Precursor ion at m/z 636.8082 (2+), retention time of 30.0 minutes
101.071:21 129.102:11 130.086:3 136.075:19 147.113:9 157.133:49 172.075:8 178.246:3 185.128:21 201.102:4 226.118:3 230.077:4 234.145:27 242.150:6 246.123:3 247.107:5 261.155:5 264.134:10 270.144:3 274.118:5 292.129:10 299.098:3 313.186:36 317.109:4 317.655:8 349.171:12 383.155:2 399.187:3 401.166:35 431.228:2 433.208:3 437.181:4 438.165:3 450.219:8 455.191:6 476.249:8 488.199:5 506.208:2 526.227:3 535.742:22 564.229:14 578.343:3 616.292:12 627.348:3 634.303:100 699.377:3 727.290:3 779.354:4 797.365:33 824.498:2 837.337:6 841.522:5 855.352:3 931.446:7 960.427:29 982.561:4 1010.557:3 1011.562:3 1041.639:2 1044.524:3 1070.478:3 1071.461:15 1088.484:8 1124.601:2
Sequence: AIQYYPSTN[Deamidated]SK
Assignment confidence: 0.99
Modified residues: deamidation on N9 | Calculated monoisotopic mass: 1271.6034 Da | Precursor mass error: -1.2 ppm | Cleavages seen: 8 of 10 | Measured neutral mass: 1271.602 Da | Order not shown by the fragments: A1-I2, P6-S7
Marked peaks:
147.11,y1
234.15,y2
349.17,y3
450.22,y4
634.30,y6
317.66,y6++
797.37,y7
399.19,y7++
960.43,y8
1088.48,y9
185.13,b2
313.19,b3
476.25,b4
129.10,y1-H2O
130.09,y1-NH3
616.29,y6-H2O
779.35,y7-H2O
1070.48,y9-H2O
1071.46,y9-NH3
535.74,y9-H2O++
157.13,a2
242.15,internal IQ
264.13,internal QY-CO
292.13,internal QY
401.17,internal PSTN[Deamidated]
455.19,internal QYY
488.20,internal PSTN[Deamidated]S
101.07,imm Q
136.08,imm Y

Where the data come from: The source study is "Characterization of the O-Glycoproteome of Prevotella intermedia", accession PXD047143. Taxonomy: Prevotella intermedia ATCC 25611 = DSM 20706. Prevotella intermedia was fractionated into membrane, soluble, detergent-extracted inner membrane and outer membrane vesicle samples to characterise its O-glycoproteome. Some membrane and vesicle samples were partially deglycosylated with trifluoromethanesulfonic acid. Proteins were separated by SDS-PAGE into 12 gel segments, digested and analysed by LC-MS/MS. Conditions of this sample: strain: ATCC 25611. The peptides result from digestion with trypsin. Spectra were acquired on Orbitrap Fusion Lumos.